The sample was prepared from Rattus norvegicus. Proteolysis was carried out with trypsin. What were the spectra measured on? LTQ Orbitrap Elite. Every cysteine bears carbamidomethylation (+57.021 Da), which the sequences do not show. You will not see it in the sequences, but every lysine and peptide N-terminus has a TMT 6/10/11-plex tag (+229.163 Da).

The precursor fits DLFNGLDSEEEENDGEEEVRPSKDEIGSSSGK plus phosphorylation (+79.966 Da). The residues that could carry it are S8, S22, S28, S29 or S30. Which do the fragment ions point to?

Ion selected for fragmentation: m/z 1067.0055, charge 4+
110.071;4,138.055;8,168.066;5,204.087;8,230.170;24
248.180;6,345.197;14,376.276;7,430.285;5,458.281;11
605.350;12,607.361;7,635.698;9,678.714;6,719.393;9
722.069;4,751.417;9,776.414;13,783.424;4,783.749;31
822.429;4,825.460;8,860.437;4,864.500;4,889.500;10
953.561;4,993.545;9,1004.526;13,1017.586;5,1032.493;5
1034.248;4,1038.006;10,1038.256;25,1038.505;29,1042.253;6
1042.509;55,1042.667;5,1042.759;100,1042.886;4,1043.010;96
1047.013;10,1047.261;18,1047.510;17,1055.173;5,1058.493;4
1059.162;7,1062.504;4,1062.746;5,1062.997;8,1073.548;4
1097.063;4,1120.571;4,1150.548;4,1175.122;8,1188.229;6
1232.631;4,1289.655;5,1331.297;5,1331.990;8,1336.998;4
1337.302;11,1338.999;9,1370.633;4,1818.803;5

Take y14+++ at 635.698, y18+++ at 783.749 and y18++ at 1175.122: this evidence fits S8 and not S22. y14+++ at 635.698, y6 at 751.417 and y18+++ at 783.749 can be matched with the modification on S8, but not with it on S28. What is seen for y14+++ at 635.698, y6 at 751.417 and y18+++ at 783.749 fits S8 and does not fit S29. The position is S8, as in DLFNGLDS[Phospho]EEEENDGEEEVRPSKDEIGSSSGK.

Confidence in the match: 0.99
Annotation:
ion	m/z
tag ion	230.170
b1	345.197
y1	376.276
a2	430.285
b2	458.281
b3	605.350
y4	607.361
y14+++	635.698
y15+++	678.714
b4	719.393
y6	751.417
b5	776.414
y18+++	783.749
y12++	825.460
y7	864.500
b6	889.500
y8	993.545
b7	1004.526
prec-H3PO4++++	1042.509
prec-H3PO4++++ M+1	1042.759
prec-H3PO4++++ M+2	1043.010
prec-H2O++++	1062.504
prec-NH3++++	1062.746
prec-NH3++++ M+1	1062.997
b8-H3PO4	1073.548
y18++	1175.122
y19++	1232.631
y20++	1289.655
b14-H3PO4	1818.803